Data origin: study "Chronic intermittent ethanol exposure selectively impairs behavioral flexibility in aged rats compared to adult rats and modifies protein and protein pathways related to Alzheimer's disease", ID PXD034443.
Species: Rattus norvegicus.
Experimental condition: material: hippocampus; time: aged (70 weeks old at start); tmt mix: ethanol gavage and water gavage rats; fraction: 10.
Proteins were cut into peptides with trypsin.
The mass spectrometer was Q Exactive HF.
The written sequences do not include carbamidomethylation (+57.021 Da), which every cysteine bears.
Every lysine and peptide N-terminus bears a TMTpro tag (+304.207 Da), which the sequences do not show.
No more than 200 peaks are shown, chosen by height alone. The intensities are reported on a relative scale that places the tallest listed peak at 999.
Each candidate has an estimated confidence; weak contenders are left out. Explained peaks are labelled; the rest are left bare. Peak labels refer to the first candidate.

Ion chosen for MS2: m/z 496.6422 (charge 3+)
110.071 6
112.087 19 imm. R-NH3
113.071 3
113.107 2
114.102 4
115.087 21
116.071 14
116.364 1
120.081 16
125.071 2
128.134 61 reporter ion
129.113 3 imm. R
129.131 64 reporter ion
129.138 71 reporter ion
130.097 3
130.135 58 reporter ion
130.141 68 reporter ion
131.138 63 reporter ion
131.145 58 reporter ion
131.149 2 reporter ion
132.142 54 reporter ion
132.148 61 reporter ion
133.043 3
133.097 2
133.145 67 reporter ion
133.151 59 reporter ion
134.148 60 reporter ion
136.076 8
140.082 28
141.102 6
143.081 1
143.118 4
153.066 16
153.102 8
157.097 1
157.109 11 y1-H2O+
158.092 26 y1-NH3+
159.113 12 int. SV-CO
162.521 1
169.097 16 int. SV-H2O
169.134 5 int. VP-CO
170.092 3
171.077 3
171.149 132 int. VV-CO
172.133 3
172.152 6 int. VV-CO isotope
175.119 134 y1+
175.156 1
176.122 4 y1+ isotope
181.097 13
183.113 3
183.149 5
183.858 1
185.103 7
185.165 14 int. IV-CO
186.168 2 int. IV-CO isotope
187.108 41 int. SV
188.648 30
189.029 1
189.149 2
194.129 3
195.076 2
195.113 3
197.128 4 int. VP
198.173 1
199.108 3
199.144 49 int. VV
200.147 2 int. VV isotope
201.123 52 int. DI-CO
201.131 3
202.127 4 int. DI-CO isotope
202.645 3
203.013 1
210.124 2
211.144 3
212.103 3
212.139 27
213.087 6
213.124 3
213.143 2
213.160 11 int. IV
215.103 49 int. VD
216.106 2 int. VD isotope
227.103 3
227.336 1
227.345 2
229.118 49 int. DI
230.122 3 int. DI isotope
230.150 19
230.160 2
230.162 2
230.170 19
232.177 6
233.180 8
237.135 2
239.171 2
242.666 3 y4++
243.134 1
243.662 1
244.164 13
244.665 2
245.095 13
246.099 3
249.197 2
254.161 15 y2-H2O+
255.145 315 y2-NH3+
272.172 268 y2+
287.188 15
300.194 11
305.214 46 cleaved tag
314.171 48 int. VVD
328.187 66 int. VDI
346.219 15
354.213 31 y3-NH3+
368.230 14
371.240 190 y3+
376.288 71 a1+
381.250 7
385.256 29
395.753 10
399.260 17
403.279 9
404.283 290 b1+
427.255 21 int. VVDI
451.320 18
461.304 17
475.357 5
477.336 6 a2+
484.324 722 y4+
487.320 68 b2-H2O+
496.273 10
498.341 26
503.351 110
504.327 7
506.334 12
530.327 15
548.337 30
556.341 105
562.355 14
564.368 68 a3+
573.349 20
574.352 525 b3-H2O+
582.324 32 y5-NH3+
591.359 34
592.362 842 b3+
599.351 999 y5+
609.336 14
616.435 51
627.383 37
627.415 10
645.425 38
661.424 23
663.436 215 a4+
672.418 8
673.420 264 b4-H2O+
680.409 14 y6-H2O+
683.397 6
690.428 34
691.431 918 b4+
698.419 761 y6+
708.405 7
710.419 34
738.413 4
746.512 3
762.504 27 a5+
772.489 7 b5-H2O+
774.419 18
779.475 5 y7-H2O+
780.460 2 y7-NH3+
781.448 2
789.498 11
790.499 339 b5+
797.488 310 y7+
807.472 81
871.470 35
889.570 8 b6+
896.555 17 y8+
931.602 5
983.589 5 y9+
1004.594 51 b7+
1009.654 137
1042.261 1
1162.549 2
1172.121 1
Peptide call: VTSVVVDIVPR
Match confidence: 99%
Formula: C61[13C]7H119N15[15N]2O19 | Precursor error: +0.3 ppm | Matched intensity: 86% | Cleavages seen: 10 of 10 | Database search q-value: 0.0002 | Protein match: Acylamino-acid-releasing enzyme (Apeh, P13676) | Protein's organism: Rattus norvegicus | Residues the ladder does not order: none